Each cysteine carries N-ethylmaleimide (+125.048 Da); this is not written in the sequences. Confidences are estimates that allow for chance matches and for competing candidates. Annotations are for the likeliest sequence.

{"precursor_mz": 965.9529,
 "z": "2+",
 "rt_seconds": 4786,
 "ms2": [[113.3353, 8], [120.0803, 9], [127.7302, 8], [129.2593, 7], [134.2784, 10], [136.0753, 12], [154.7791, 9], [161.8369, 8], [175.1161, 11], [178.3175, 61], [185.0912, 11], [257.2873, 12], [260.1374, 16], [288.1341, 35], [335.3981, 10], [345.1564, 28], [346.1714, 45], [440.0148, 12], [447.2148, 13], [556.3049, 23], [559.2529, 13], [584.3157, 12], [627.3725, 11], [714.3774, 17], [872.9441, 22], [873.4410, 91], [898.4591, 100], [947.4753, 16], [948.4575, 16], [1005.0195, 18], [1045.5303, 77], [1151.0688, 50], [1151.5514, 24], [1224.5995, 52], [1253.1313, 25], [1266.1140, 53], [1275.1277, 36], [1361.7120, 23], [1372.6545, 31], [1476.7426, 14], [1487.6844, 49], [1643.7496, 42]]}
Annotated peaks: F immonium at 120.0803 | a2 at 260.1374 | b2 at 288.1341 | b3 at 345.1564 | y6 at 556.3049 | b5 at 559.2529 | y8 at 714.3774 | y10 at 898.4591 | y11 at 1045.5303 | y13 at 1372.6545 | y14 at 1487.6844 | y16 at 1643.7496
Match: TWGVDCVFPSSAGPAPSK
Confidence: 0.90
Molecular formula: C87H127N21O27S
Calculated mass: 1929.8931 Da
Precursor error: -1.0 ppm
From protein: Zn(2)-C6 fungal-type domain-containing protein (AAT19DRAFT_15769, A0A2T0A504)
Location: 56-73
Organism: Rhodotorula toruloides

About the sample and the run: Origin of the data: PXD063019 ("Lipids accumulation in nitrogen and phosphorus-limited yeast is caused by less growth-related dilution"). The study's record names Yarrowia lipolytica and Rhodotorula toruloides. Experimental condition: strain: IFO0880; material: cells; method: label-free data-dependent acquisition, Orbitrap Fusion Lumos. Digestion protease: trypsin. Frag. method: HCD.